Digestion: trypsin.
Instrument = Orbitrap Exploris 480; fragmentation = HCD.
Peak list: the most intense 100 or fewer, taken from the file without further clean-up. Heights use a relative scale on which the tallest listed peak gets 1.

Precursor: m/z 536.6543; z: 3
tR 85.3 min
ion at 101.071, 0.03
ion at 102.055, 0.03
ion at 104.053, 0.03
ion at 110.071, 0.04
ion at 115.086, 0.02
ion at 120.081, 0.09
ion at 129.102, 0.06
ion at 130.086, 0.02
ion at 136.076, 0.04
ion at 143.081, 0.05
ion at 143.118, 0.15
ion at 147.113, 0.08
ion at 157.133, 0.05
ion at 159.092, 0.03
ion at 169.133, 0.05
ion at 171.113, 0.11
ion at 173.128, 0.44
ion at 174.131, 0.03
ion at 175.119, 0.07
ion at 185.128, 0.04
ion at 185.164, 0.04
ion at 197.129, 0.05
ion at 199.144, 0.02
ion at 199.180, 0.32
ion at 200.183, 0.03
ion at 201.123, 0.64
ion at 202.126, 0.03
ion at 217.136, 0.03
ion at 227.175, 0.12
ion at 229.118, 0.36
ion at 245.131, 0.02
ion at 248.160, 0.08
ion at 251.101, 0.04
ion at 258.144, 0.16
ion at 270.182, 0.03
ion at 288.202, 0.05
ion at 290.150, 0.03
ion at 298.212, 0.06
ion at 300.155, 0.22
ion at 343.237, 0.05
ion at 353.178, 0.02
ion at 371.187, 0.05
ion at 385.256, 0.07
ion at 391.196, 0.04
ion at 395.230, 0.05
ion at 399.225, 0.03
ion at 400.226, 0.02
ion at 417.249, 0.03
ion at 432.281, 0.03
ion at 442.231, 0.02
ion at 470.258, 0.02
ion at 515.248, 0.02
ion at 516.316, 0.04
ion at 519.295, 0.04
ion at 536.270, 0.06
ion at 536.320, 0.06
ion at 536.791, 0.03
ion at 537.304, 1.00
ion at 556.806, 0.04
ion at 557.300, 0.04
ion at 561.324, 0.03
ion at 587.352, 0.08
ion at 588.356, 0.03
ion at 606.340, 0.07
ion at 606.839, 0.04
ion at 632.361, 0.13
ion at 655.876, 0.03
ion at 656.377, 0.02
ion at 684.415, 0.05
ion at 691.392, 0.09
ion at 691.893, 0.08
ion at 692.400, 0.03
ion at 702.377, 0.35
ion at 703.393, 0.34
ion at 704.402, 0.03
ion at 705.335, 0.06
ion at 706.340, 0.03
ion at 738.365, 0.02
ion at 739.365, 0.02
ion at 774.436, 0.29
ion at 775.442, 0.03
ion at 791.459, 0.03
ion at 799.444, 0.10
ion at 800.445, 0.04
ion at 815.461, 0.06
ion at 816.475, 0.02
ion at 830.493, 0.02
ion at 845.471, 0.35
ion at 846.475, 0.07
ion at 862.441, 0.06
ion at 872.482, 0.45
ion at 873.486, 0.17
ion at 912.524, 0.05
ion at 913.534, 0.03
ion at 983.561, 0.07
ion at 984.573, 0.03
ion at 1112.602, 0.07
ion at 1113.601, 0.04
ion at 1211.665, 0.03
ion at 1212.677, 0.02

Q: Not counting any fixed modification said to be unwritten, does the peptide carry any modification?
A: Modifications to report: none.

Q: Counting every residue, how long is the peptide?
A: It contains 15 residues.

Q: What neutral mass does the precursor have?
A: Mass (neutral) 1606.941 Da, computed as (m/z − 1.00728) × 3.

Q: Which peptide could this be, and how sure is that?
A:
1. LIAVVEAIDNGKPIR | almost certain

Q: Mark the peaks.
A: 175.119 = y1; 288.202 = y2; 385.256 = y3; 684.415 = y6; 799.444 = y7; 912.524 = y8; 983.561 = y9; 1112.602 = y10; 556.806 = y10^2+; 1211.665 = y11; 606.340 = y11^2+; 655.876 = y12^2+; 691.392 = y13^2+; 227.175 = b2; 298.212 = b3; 199.180 = a2; 102.055 = E immonium; 200.183 = a2 13C; 606.839 = y11^2+ 13C; 656.377 = y12^2+ 13C; 691.893 = y13^2+ 13C; 692.400 = y13^2+ 13C2; 800.445 = y7 13C; 913.534 = y8 13C; 984.573 = y9 13C; 1113.601 = y10 13C; 1212.677 = y11 13C
Probable second peptide in the scan: DLAAAAETALK, charge 2, m/z 537.29; its peaks: 147.113 = y1; 229.118 = b2; 300.155 = b3; 432.281 = y4; 442.231 = b5; 561.324 = y5; 632.361 = y6; 703.393 = y7; 774.436 = y8; 845.471 = y9